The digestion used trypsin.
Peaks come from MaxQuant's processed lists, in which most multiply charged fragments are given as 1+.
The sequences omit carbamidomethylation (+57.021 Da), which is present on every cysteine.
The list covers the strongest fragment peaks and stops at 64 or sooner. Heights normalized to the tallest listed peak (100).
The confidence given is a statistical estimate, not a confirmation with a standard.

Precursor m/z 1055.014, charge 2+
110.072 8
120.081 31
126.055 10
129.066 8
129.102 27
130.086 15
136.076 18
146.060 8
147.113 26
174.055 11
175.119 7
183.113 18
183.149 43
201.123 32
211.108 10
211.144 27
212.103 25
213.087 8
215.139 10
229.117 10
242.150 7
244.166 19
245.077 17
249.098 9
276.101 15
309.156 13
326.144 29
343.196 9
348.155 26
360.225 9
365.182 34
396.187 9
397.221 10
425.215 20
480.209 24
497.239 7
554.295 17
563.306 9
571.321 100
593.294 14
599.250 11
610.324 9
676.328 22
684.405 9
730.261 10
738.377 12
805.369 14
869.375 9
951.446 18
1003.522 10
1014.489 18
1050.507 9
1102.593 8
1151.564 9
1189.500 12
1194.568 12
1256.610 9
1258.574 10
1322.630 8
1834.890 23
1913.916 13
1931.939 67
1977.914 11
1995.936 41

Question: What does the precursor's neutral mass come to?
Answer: M = (m/z − 1.00728) × 2 = 2108.013 Da.

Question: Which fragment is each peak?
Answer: 120.08: immonium F | 129.10: y1-18 | 130.09: y1-17 | 147.11: y1 | 183.15: a2 | 211.14: b2 | 309.16: internal PPN | 343.20: internal TLQ | 348.16: y2-17 | 365.18: y2 | 396.19: internal PPNS | 480.21: y3 | 497.24: internal PPNST | 593.29: y4 | 610.32: b6 | 676.33: y5-64 | 805.37: y6-64 | 869.38: y6 | 1194.57: y9-64 | 1258.57: y9 | 1322.63: y10-64 | 1834.89: y15-64 | 1931.94: y16-64 | 1977.91: y16-18 | 1995.94: y16

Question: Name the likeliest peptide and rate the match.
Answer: IPPNSTLQFEIEM[Oxidation]IDW[Dioxidation]K
Chance of being right: 0.90
Close rivals: none close

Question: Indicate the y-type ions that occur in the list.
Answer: y1, y2, y3, y4, y6, y9 and y16.

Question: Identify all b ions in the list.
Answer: b2 and b6.